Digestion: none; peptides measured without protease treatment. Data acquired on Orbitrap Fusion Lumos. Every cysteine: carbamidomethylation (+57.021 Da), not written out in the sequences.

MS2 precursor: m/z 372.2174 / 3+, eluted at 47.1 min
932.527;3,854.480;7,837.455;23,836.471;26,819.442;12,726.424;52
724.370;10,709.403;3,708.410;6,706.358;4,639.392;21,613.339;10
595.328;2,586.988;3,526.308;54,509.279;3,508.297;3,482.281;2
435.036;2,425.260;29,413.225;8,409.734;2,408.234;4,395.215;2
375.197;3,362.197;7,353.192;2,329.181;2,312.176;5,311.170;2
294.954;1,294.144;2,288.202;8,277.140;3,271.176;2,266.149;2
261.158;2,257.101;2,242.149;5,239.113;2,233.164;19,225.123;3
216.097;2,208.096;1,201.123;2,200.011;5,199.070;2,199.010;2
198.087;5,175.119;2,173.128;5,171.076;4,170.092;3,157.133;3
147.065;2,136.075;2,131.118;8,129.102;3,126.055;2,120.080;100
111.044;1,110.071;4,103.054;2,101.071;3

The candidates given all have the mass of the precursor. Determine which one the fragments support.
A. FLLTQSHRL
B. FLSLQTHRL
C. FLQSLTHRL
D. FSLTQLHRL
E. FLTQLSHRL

Result: C, FLQSLTHRL.

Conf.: 99%
Fragment annotation: y2 (288.20) | y3 (425.26) | y4 (526.31) | y5 (639.39) | y6 (726.42) | y7 (854.48) | b2 (261.16) | y2-NH3 (271.18) | y3-NH3 (408.23) | y4-H2O (508.30) | y4-NH3 (509.28) | y6-H2O (708.41) | y6-NH3 (709.40) | y7-H2O (836.47) | y7-NH3 (837.46) | a2 (233.16) | internal SL-CO (173.13) | internal QS-H2O (198.09) | internal SL (201.12) | internal QS (216.10) | internal TH (239.11) | internal LQ (242.15) | internal LQS-H2O (311.17) | internal LQS (329.18) | internal THR (395.22) | imm Q (101.07) | imm H (110.07) | imm F (120.08)